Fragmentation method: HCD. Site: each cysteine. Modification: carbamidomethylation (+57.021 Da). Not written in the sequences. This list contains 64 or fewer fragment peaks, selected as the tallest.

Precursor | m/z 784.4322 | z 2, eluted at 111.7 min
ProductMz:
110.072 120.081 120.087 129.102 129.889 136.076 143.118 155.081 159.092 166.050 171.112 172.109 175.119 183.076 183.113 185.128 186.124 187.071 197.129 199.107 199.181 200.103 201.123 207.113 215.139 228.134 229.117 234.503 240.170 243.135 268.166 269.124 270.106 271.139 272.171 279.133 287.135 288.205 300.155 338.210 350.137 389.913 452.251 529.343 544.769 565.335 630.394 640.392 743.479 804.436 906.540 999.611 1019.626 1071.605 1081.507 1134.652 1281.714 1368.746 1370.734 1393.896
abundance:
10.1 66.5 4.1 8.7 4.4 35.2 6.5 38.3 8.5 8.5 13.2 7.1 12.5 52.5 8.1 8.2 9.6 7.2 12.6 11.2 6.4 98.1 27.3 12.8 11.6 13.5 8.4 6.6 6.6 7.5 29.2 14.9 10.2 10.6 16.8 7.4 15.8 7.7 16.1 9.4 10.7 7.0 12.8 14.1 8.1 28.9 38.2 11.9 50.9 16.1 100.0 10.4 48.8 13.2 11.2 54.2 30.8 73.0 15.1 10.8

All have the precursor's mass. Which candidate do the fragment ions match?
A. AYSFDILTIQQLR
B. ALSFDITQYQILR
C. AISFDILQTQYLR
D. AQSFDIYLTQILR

Candidate D: AQSFDIYLTQILR. The b and y ions that match come to 2 for A, 4 for B, 3 for C and 12 for D.

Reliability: 99%
Annotated peaks: imm. F (120.081); imm. Y (136.076); a2 (172.109); y1 (175.119); b2-NH3 (183.076); LT-H2O internal (197.129); b2 (200.103); DI-CO internal (201.123); LT internal (215.139); DI internal (229.117); b3-H2O (269.124); b3-NH3 (270.106); b3 (287.135); y2 (288.205); SFD internal (350.137); y4 (529.343); y5 (630.394); y6 (743.479); y7 (906.540); y8 (1019.626); y9 (1134.652); y10 (1281.714); y11 (1368.746)